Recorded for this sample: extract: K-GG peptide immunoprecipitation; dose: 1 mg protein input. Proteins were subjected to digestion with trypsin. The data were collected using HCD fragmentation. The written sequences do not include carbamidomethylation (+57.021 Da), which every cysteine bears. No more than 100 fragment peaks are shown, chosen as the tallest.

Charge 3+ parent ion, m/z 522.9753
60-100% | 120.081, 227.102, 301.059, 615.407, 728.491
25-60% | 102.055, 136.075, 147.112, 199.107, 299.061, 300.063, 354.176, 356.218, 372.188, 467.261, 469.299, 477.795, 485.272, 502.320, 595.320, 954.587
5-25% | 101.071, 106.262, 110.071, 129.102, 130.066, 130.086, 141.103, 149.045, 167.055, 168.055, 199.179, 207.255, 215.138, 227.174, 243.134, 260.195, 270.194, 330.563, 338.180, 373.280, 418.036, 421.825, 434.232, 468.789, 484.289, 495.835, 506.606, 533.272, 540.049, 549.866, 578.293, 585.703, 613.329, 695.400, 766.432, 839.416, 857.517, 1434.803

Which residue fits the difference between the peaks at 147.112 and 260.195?
The gap amounts to 113.083; the matching residue is leucine or isoleucine (L/I) at residue mass 113.084.

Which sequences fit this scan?
LQ[Deamidated]EQLPELLEIIK (prob. 0.85); else LQEQLPELLEIIK picked at isotope +1 (prob. 0.05)
Either deamidation, or the instrument picked a heavier isotope.

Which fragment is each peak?
147.112 [y1]; 260.195 [y2]; 373.280 [y3]; 502.320 [y4]; 615.407 [y5]; 728.491 [y6]; 954.587 [y8]; 477.795 [y8^2]; 485.272 [y12^3]; 243.134 [b2]; 839.416 [b7]; 129.102 [y1-H2O]; 130.086 [y1-NH3]; 468.789 [y8-H2O^2]; 215.138 [a2]; 356.218 [internal ELL]; 469.299 [internal LLEI]; 695.400 [internal PELLEI]; 101.071 [imm Q]; 102.055 [imm E]